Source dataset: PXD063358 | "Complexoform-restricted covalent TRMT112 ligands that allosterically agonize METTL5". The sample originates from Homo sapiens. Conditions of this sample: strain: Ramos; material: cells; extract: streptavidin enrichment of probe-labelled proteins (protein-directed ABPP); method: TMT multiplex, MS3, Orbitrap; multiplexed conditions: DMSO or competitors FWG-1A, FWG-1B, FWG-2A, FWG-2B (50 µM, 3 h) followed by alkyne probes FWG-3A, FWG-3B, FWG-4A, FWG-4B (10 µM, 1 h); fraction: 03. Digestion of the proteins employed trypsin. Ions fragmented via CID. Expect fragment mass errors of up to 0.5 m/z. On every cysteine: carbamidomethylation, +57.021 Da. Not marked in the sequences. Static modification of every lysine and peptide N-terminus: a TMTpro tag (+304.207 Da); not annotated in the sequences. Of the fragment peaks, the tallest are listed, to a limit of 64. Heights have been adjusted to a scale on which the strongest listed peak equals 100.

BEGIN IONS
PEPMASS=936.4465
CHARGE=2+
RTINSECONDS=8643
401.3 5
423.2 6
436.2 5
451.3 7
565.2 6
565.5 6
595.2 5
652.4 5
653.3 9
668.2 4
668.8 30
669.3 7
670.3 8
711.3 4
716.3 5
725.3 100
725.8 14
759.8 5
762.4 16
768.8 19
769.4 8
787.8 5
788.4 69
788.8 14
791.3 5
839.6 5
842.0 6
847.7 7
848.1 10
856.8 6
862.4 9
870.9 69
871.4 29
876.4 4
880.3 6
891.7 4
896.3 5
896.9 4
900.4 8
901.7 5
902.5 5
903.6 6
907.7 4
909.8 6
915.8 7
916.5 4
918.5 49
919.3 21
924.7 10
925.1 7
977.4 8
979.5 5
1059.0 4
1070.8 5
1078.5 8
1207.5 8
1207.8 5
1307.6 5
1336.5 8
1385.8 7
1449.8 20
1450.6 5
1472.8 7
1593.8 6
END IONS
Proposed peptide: MEPEDATEEISGFL
ID confidence: very likely
PTMs: only the fixed ones
Molecular formula: C75[13C]7H127N15[15N]2O30S
Calculated mass: 1870.8831 Da
Bonds covered: 9 of 13
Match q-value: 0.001
Protein: YY1-associated protein 1 (YY1AP1, Q9H869)
Species: Homo sapiens
Precursor neutral mass: 1870.878 Da
Residues the ladder does not order: P3-E4, D5-A6, S11-G12, F13-L14
Fragment annotation: 1449.8 b10; 1207.5 b8; 1078.5 b7; 1336.5 b9; 977.4 b6; 565.2 b2; 423.2 y4; 1593.8 b12; 1450.6 b10 isotope; 1307.6 y12; 436.2 b1; 791.3 b4